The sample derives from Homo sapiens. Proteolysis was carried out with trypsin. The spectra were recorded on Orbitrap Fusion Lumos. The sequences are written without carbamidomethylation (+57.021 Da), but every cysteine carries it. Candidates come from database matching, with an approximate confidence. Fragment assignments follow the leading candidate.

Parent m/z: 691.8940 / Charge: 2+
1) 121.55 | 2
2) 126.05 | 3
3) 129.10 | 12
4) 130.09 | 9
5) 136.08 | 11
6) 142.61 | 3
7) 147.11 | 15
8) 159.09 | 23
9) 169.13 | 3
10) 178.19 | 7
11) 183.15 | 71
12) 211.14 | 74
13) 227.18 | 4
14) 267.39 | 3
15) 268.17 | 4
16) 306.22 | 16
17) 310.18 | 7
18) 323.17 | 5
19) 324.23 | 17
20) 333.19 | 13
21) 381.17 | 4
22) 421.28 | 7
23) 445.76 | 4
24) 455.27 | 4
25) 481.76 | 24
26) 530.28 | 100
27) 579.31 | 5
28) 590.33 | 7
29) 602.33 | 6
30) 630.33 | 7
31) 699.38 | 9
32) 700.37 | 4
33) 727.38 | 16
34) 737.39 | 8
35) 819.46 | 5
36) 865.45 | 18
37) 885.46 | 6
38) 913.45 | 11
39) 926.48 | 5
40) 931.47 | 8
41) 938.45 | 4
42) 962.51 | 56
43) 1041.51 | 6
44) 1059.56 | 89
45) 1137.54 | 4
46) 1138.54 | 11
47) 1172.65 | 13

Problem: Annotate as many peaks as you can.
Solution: 129.10 -> y1-H2O; 130.09 -> y1-NH3; 147.11 -> y1; 159.09 -> Imm-W; 183.15 -> a2; 211.14 -> b2; 306.22 -> b3-H2O; 323.17 -> PPGA internal; 324.23 -> b3; 333.19 -> y2; 421.28 -> b4; 481.76 -> y9(2+); 530.28 -> y10(2+); 590.33 -> y5; 737.39 -> y6; 865.45 -> y8; 962.51 -> y9; 1059.56 -> y10; 1172.65 -> y11

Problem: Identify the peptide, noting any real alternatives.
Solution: LPLPPGAFSGLWK
Est. probability: 99%

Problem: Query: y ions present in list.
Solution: y1, y2, y5, y6, y8, y9, y10 and y11.

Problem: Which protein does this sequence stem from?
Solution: Acyl-CoA synthetase short-chain family member 3, mitochondrial (ACSS3, Q9H6R3), residues 506 to 518.